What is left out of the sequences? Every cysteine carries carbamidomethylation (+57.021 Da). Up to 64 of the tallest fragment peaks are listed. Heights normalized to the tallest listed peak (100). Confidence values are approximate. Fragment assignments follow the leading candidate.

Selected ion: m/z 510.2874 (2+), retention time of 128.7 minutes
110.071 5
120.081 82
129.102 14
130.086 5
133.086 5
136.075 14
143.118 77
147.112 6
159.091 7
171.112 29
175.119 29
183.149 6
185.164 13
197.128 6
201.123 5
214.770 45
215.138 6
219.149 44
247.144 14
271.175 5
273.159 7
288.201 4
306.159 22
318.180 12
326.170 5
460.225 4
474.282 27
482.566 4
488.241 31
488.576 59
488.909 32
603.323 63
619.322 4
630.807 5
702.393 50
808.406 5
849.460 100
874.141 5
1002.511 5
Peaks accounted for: 175.119 (y1); 288.201 (y2); 474.282 (y3); 603.323 (y4); 702.393 (y5); 849.460 (y6); 171.112 (b2); 318.180 (b3); 271.175 (y2-NH3); 143.118 (a2); 219.149 (internal VF-CO); 247.144 (internal VF); 120.081 (F immonium); 159.091 (W immonium)
Best candidate: AVFVEWIR
Chance of being right: 99%
Runners-up: none
Formula: C50H74N12O11
Calculated mass: 1018.5600 Da
Error: +0.2 ppm
Intensity explained: 63%
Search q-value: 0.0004
From protein: GTP pyrophosphokinase (ATP:GTP 3'-pyrophosphotransferase)(PpGpp synthetase I) ((P)ppGpp synthetase) (NAMH_0512, B9L8H2)
Residues: 616-623
Observed mass: 1018.560 Da
Stretches of unproven order: A1-V2

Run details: The sample comes from Nautilia sp. PV-1. The study examines how hydrostatic pressure affects protein expression in a piezophilic, thermophilic, chemolithoautotrophic deep-sea vent bacterium. Cells were grown in a high-pressure continuous culture at high pressure (20 MPa) and low pressure, and in low-pressure batch culture, and compared by label-free spectral-counting proteomics with two biological and two technical replicates. Recorded for this sample: strain: PV-1; material: cells; genome: NZ_CP026530. Proteolytic enzyme: trypsin. Source instrument: Q Exactive HF.